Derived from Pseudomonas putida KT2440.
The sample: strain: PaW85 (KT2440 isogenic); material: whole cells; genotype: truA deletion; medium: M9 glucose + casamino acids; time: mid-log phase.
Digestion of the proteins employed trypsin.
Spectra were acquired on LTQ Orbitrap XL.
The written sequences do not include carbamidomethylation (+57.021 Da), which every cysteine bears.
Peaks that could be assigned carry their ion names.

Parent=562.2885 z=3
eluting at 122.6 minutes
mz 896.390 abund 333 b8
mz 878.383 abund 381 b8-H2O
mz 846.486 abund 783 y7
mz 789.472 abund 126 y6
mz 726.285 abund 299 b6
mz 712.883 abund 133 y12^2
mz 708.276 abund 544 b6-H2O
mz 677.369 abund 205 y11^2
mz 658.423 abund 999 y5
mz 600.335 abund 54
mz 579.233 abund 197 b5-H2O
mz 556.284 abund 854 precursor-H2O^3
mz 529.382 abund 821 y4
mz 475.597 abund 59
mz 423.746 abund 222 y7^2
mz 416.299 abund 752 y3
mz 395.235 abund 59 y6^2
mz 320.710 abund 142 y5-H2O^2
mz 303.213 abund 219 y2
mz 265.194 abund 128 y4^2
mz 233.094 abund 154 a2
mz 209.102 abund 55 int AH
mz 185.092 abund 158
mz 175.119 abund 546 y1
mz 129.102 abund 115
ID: EMAHQELGMELLKR (confident, 99%)
Monoisotopic mass: 1683.8436 Da
Mass error: +0.0 ppm
Explained intensity: 95%
Backbone bonds with an ion: 10 of 13
Taxon: Pseudomonas putida
Neutral mass: 1683.844 Da
Order not shown by the fragments: E1-M2, H4-E6